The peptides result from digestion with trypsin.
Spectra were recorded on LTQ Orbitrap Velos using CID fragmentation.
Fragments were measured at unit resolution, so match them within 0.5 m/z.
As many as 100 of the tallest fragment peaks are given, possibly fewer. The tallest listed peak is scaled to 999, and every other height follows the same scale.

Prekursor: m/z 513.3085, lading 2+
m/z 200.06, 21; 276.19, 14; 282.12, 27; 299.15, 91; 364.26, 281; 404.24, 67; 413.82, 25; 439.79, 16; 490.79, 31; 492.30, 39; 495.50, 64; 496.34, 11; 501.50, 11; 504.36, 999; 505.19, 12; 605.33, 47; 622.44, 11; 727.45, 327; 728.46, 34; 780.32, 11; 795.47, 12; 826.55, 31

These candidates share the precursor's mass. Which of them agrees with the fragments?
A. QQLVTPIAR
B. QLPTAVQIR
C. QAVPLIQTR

Answer: C

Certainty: 0.99
Explained peaks: 200.06 is b2; 276.19 is y2; 282.12 is b3-17; 299.15 is b3; 364.26 is y6(2+); 404.24 is y3; 413.82 is y7(2+); 492.30 is b5-17; 504.36 is parent-18(2+); 605.33 is b6-17; 622.44 is b6; 727.45 is y6; 728.46 is y6 M+1; 826.55 is y7